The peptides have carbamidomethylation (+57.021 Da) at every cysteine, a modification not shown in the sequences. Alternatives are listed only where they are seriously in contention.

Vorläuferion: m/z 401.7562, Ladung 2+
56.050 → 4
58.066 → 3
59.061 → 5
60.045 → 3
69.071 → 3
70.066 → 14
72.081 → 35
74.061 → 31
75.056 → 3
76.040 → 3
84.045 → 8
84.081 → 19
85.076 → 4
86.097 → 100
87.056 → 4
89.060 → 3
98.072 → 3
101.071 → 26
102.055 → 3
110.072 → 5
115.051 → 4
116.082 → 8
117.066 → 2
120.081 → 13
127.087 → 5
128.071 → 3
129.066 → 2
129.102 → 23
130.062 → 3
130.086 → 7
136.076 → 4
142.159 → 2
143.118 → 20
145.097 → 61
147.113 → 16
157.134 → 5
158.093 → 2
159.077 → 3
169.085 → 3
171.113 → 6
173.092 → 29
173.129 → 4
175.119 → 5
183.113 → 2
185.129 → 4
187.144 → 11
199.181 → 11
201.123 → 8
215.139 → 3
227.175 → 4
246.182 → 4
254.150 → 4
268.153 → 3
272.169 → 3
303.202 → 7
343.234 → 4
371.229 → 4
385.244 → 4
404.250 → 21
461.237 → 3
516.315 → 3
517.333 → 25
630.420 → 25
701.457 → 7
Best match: TAIITGVK - 0.99
Mods: none | Monoisotopic mass: 801.4960 Da | Precursor mass error: +2.3 ppm | Matched intensity: 69% | Cleavages seen: 7 of 7 | Protein: UDP-N-acetylglucosamine 1-carboxyvinyltransferase (murA, B0MHW6) | Location: 353-360 | Organism: Anaerostipes caccae | Precursor neutral mass: 801.498 Da
Annotation:
- imm V, 72.081
- a1, 74.061
- imm K-NH3, 84.081
- imm L/I, 86.097
- y1-H2O, 129.102
- y1-NH3, 130.086
- a2, 145.097
- y1, 147.113
- int AI-CO, 157.134
- int TG, 159.077
- b2, 173.092
- int AI, 185.129
- int IT-CO, 187.144
- int II-CO, 199.181
- int IT, 215.139
- int II, 227.175
- y2, 246.182
- y3, 303.202
- int ITGV, 371.229
- int IITG, 385.244
- y4, 404.250
- y5, 517.333
- y6, 630.420
- y7, 701.457

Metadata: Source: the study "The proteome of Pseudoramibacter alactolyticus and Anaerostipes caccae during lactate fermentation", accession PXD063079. Organisms in this study: Anaerostipes caccae and Pseudoramibacter alactolyticus. Conditions of this sample: material: cells; time: mid-exponential phase. The sample was digested using trypsin. Instrument: Q Exactive (fragmentation by HCD).